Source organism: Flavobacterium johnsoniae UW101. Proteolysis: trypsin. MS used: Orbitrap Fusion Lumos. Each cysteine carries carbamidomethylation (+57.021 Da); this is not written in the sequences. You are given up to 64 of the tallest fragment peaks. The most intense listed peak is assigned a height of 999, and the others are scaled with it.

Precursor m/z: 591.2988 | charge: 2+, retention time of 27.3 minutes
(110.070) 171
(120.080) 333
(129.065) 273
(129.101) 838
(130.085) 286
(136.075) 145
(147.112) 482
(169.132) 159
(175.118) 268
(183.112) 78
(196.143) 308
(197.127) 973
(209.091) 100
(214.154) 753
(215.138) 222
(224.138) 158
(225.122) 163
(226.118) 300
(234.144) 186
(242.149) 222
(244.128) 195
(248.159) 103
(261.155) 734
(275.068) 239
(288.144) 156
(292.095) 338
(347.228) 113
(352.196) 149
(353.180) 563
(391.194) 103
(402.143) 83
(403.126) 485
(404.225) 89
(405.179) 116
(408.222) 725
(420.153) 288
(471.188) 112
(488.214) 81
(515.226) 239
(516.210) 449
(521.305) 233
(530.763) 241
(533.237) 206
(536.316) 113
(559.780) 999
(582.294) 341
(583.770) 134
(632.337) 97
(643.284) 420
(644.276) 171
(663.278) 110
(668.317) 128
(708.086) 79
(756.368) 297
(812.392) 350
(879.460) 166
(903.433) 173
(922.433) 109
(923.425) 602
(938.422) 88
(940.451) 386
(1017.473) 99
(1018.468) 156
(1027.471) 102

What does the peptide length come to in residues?
It contains 9 residues.

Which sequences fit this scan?
QIQM(diox)QIFNK
Match probability: 90%
Alternatives: none

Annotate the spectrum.
  120.080 imm(F)
  129.101 y1-H2O
  130.085 y1-NH3
  147.112 y1
  214.154 a2
  224.138 b2-H2O
  225.122 b2-NH3
  242.149 b2
  244.128 y2-NH3
  261.155 y2
  292.095 int. QM(diox)
  352.196 b3-H2O
  353.180 b3-NH3
  391.194 y3-NH3
  405.179 int. IQM(diox)
  408.222 y3
  420.153 int. QM(diox)Q
  515.226 b4-H2O
  516.210 b4-NH3
  521.305 y4
  533.237 b4
  582.294 p-H2O++
  632.337 y5-NH3
  643.284 b5-H2O
  756.368 b6-H2O
  812.392 y6
  903.433 b7-H2O
  923.425 y7-NH3
  940.451 y7
  1017.473 b8-H2O
  1018.468 b8-NH3

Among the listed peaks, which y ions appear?
y1, y2, y3, y4, y6 and y7.

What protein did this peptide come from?
Gamma-glutamylcyclotransferase AIG2-like domain-containing protein (Fjoh_4897, A5FA74), residues 14 to 22.

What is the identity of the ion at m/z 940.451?
Identity of m/z 940.451: y7 - the last 7 residues (QMQIFNK), charge 1+.